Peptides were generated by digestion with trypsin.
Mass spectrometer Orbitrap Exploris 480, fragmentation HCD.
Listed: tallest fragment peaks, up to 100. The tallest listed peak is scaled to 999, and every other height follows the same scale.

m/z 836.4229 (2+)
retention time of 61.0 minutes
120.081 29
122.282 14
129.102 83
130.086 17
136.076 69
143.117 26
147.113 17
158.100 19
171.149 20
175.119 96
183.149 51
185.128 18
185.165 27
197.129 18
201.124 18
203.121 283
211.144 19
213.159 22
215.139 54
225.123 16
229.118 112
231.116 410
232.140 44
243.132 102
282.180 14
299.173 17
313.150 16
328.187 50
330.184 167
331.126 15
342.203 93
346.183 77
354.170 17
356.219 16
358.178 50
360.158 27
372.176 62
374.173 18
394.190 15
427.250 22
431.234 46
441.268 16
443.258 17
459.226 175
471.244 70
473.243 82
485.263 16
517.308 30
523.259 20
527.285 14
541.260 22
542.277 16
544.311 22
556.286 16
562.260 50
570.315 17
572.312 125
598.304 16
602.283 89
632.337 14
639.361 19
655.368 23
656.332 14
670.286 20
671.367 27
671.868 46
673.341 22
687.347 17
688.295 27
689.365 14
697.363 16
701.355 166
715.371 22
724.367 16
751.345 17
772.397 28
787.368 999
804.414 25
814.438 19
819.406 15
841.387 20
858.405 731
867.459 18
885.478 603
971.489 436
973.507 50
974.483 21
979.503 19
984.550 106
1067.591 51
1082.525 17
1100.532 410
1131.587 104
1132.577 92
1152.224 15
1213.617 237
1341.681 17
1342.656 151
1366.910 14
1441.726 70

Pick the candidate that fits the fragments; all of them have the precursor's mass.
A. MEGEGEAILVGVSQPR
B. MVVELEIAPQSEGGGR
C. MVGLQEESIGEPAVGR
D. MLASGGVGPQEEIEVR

B, i.e. MVVELEIAPQSEGGGR.

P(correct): 0.99
Annotated peaks: 175.119 [y(1)] | 232.140 [y(2)] | 346.183 [y(4)] | 562.260 [y(6)] | 787.368 [y(8)] | 394.190 [y(8)++] | 858.405 [y(9)] | 971.489 [y(10)] | 1100.532 [y(11)] | 1213.617 [y(12)] | 1342.656 [y(13)] | 1441.726 [y(14)] | 231.116 [b(2)] | 330.184 [b(3)] | 459.226 [b(4)] | 572.312 [b(5)] | 701.355 [b(6)] | 814.438 [b(7)] | 885.478 [b(8)] | 841.387 [y(9)-NH3] | 1082.525 [y(11)-H2O] | 598.304 [y(12)-H2O++] | 867.459 [b(8)-H2O] | 203.121 [a(2)] | 431.234 [a(4)] | 185.128 [internal IA] | 201.124 [internal VE-CO] | 215.139 [internal EL-CO] | 225.123 [internal EL-H2O] | 229.118 [internal VE] | 243.132 [internal EL] | 282.180 [internal IAP] | 313.150 [internal PQS] | 328.187 [internal VVE] | 342.203 [internal VEL] | 356.219 [internal LEI] | 372.176 [internal ELE] | 441.268 [internal VVEL] | 471.244 [internal VELE] | 485.263 [internal ELEI]
Probably co-isolated: DTGGPIM(ox)VPVGDATLGR [z=2] - 331.126 [b(4)] | 517.308 [y(5)] | 541.260 [b(6)] | 632.337 [y(6)] | 688.295 [b(7)] | 984.550 [y(10)] | 1131.587 [y(11)]